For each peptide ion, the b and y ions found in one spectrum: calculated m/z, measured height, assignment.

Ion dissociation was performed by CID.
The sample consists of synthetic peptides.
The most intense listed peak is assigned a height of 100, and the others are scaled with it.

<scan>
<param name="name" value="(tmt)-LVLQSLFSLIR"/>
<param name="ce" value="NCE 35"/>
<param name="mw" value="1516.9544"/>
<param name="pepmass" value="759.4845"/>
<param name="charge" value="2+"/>
<mzs>288.203 343.254 401.287 442.323 488.319 538.827 555.407 635.388 683.465 748.472 770.497 835.504 883.581 963.562 1030.650 1076.646 1117.682 1175.715 1230.766 1343.850</mzs>
<intensities>4 66 4 71 16 2 51 18 40 12 22 38 23 52 22 89 19 100 8 25</intensities>
<annotation>"y2" "b1" "y3" "b2" "y4" "y9^2" "b3" "y5" "b4" "y6" "b5" "y7" "b6" "y8" "b7" "y9" "b8" "y10" "b9" "b10"</annotation>
</scan>

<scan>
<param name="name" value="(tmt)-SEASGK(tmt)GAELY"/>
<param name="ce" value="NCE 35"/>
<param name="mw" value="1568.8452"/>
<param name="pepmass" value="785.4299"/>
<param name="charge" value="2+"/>
<mzs>317.202 446.245 509.800 517.282 538.311 573.830 604.314 638.351 661.335 694.893 909.524 966.546 1018.593 1053.578 1124.615 1253.657</mzs>
<intensities>3 10 9 4 6 13 4 100 2 62 2 5 1 6 9 3</intensities>
<annotation>"b1" "b2" "b6^2" "b3" "b7^2" "b8^2" "b4" "b9^2" "b5" "b10^2" "y6" "y7" "b6" "y8" "y9" "y10"</annotation>
</scan>

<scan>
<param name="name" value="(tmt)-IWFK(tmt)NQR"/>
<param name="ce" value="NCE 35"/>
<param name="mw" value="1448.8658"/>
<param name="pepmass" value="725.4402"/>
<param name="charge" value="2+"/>
<mzs>303.178 343.254 417.220 461.277 517.334 529.334 554.317 574.355 638.384 676.402 774.478 921.547 1033.660 1107.626 1147.703 1275.761</mzs>
<intensities>3 47 7 2 6 19 25 11 40 20 17 25 5 100 11 28</intensities>
<annotation>"y2" "b1" "y3" "y5^2" "b4^2" "b2" "y6^2" "b5^2" "b6^2" "b3" "y4" "y5" "b4" "y6" "b5" "b6"</annotation>
</scan>

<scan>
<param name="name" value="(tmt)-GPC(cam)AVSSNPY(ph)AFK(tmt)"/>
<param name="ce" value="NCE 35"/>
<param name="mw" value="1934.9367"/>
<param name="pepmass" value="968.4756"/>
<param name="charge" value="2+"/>
<mzs>287.192 376.276 384.244 523.344 524.757 544.275 594.381 615.312 661.323 714.381 776.857 801.413 825.383 837.411 888.445 934.464 1002.488 1048.507 1099.540 1135.539 1222.571 1321.639 1342.570 1392.676 1413.607 1552.707 1560.676 1649.760</mzs>
<intensities>3 31 1 14 9 14 8 24 1 54 3 22 8 7 21 100 83 15 1 15 34 8 6 8 7 3 9 5</intensities>
<annotation>"b1" "y1" "b2" "y2" "y6^2" "b3" "y3" "b4" "y9^2" "b5" "y11^2" "b6" "y12^2" "y4" "b7" "y5" "b8" "y6" "b9" "y7" "y8" "y9" "b10" "y10" "b11" "y11" "b12" "y12"</annotation>
</scan>

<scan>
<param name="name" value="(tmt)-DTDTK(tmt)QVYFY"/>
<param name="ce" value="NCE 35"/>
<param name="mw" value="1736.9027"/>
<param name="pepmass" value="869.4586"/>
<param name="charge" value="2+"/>
<mzs>329.150 345.197 446.245 492.213 510.292 561.272 574.322 589.326 623.856 662.319 697.364 705.387 719.340 778.922 1019.577 1076.598 1147.636 1177.646 1246.704 1292.672 1393.720 1409.768</mzs>
<intensities>1 8 1 2 6 36 41 2 56 3 3 100 1 71 2 2 4 31 5 3 5 1</intensities>
<annotation>"y2" "b1" "b2" "y3" "b5^2" "b3" "b6^2" "y7^2" "b7^2" "b4" "y9^2" "b8^2" "y5" "b9^2" "b5" "y6" "b6" "y7" "b7" "y8" "y9" "b8"</annotation>
</scan>

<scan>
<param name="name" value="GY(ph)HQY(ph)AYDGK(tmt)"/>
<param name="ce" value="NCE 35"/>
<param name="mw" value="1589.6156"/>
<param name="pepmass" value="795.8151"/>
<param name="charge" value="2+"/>
<mzs>301.058 376.276 391.716 405.106 433.297 438.117 513.231 548.324 566.176 577.260 579.670 608.181 645.789 711.387 767.304 782.425 809.206 880.243 1025.454 1043.306 1153.513 1158.333 1215.354</mzs>
<intensities>1 17 2 1 100 14 3 33 26 7 4 1 93 46 13 42 26 27 39 21 4 72 7</intensities>
<annotation>"b2" "y1" "y5^2" "b5^2" "y2" "b3" "y6^2" "y3" "b4" "y7^2" "b8^2" "b9^2" "y8^2" "y4" "y9^2" "y5" "b5" "b6" "y6" "b7" "y7" "b8" "b9"</annotation>
</scan>

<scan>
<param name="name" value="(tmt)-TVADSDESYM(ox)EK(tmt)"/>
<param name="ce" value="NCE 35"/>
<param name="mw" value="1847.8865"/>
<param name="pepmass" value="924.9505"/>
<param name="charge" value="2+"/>
<mzs>331.218 376.276 430.286 501.323 505.318 616.350 617.279 652.354 703.382 815.417 818.409 902.449 947.452 1031.492 1034.484 1146.519 1197.547 1233.551 1344.583 1348.578 1419.615 1473.625 1518.683</mzs>
<intensities>8 13 12 13 7 100 13 5 6 6 59 17 15 30 7 4 6 56 4 8 11 9 6</intensities>
<annotation>"b1" "y1" "b2" "b3" "y2" "b4" "y8^2" "y3" "b5" "y4" "b6" "y5" "b7" "y6" "b8" "y7" "b9" "y8" "b10" "y9" "y10" "b11" "y11"</annotation>
</scan>

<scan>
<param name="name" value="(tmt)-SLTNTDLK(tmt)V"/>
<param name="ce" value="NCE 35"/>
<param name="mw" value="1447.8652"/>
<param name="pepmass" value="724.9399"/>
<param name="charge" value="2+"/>
<mzs>317.202 402.755 430.286 475.344 531.334 588.428 645.377 666.400 703.455 746.425 804.503 861.452 918.546 974.536 1019.593 1132.677</mzs>
<intensities>13 1 13 13 10 100 11 83 35 6 10 94 14 10 22 9</intensities>
<annotation>"b1" "y5^2" "b2" "y2" "b3" "y3" "b4" "b8^2" "y4" "b5" "y5" "b6" "y6" "b7" "y7" "y8"</annotation>
</scan>

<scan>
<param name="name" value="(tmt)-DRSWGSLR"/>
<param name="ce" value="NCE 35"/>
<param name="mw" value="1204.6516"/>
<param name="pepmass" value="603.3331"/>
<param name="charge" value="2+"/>
<mzs>175.119 288.203 345.197 375.235 387.708 416.219 431.238 432.257 459.735 501.298 516.277 588.330 618.336 705.368 774.410 831.431 861.469 918.463 1031.547</mzs>
<intensities>6 3 39 9 1 2 100 7 8 12 33 36 9 22 3 5 28 4 31</intensities>
<annotation>"y1" "y2" "b1" "y3" "b4^2" "b5^2" "y7^2" "y4" "b6^2" "b2" "b7^2" "b3" "y5" "y6" "b4" "b5" "y7" "b6" "b7"</annotation>
</scan>

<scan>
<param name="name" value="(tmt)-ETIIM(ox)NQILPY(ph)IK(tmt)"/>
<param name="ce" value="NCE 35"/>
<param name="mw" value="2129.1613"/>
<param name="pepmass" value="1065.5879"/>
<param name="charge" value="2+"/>
<mzs>359.213 376.276 460.260 489.360 573.345 686.429 732.389 829.442 833.464 942.526 947.507 1055.610 1075.566 1188.650 1297.712 1301.734 1444.747 1557.831 1641.816 1754.900 1771.963</mzs>
<intensities>3 12 4 4 9 12 4 100 5 42 7 3 7 32 5 64 5 3 1 7 1</intensities>
<annotation>"b1" "y1" "b2" "y2" "b3" "b4" "y3" "y4" "b5" "y5" "b6" "y6" "b7" "b8" "y8" "b9" "y9" "y10" "b11" "b12" "y12"</annotation>
</scan>

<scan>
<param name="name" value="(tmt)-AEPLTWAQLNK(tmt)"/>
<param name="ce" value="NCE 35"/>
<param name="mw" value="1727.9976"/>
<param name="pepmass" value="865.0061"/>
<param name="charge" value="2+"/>
<mzs>301.207 376.276 430.250 490.319 527.303 603.403 640.387 650.385 714.906 731.461 741.434 802.498 927.514 988.578 998.551 1089.625 1126.609 1202.709 1239.693 1299.762 1353.736 1428.805</mzs>
<intensities>14 13 64 23 6 26 18 2 10 25 21 41 15 35 19 31 19 4 15 100 11 13</intensities>
<annotation>"b1" "y1" "b2" "y2" "b3" "y3" "b4" "y9^2" "y10^2" "y4" "b5" "y5" "b6" "y6" "b7" "y7" "b8" "y8" "b9" "y9" "b10" "y10"</annotation>
</scan>

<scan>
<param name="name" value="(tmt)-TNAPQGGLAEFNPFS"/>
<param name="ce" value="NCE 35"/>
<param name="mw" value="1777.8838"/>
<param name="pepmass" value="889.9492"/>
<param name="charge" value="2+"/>
<mzs>331.218 350.171 445.261 464.214 516.298 611.282 613.351 740.325 741.409 798.431 811.362 855.452 924.446 968.536 981.468 1038.489 1039.573 1168.616 1263.600 1315.684 1334.638 1429.727 1448.680</mzs>
<intensities>5 45 14 47 47 18 2 37 42 11 54 12 6 83 7 21 81 53 42 98 8 100 3</intensities>
<annotation>"b1" "y3" "b2" "y4" "b3" "y5" "b4" "y6" "b5" "b6" "y7" "b7" "y8" "b8" "y9" "y10" "b9" "b10" "y12" "b11" "y13" "b12" "y14"</annotation>
</scan>

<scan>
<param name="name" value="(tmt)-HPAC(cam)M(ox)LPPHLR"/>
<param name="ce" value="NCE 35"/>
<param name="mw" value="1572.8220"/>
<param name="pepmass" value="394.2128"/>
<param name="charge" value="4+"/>
<mzs>175.119 184.118 213.135 232.645 261.661 268.163 288.203 310.187 347.177 348.178 366.729 367.229 370.856 403.207 421.696 425.262 429.549 440.247 464.282 478.238 520.262 522.315 526.765 535.319 555.781 604.307 619.367 732.452</mzs>
<intensities>17 7 4 7 2 15 15 26 4 15 9 96 7 100 61 26 4 4 11 35 26 50 4 9 4 7 33 4</intensities>
<annotation>"y1" "b1^2" "y3^2" "b2^2" "y4^2" "b3^2" "y2" "y5^2" "y8^3" "b4^2" "y6^2" "b1" "y9^3" "y10^3" "b5^2" "y3" "b9^3" "y7^2" "b2" "b6^2" "y8^2" "y4" "b7^2" "b3" "y9^2" "y10^2" "y5" "y6"</annotation>
</scan>